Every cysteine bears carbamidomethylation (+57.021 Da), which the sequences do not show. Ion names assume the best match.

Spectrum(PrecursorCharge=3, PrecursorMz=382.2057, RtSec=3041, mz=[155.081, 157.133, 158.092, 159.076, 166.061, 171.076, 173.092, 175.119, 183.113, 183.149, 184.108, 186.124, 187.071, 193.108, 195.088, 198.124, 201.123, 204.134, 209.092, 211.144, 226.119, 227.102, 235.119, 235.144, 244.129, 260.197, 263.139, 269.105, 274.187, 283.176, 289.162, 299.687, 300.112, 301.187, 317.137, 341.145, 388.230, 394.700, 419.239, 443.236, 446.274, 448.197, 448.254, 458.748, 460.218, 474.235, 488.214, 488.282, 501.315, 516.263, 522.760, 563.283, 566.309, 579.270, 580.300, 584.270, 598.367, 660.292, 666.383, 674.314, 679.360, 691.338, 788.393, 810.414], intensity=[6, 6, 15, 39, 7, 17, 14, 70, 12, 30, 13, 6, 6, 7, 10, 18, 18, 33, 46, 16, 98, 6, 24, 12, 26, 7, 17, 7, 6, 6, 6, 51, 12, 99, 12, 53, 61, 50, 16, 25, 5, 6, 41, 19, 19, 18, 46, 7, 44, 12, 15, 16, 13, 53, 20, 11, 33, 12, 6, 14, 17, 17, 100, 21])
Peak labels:
y2	204.13
y3	301.19
y4	448.25
y5	563.28
y6	691.34
y7	788.39
y7++	394.70
y8++	458.75
y9++	516.26
y2-H2O	186.12
y3-H2O	283.18
y6-NH3	674.31
a2	201.12
internal PQD	341.15
internal PQDF	488.21
Peptide: LDKPQDFPGK (confidence 0.99)
Modifications: none
Intensity explained: 34%

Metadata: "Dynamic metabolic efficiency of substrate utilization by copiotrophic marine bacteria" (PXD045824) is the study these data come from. Species in the dataset: Alteromonas macleodii and Ruegeria pomeroyi DSS-3. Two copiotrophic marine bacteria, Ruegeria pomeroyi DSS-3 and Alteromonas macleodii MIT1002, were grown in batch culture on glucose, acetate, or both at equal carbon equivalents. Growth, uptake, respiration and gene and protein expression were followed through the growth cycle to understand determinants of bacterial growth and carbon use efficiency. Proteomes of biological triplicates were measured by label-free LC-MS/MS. The sample: strain: DSS-3; material: cells; medium: acetate. The digestion used trypsin. The data come from Orbitrap Fusion.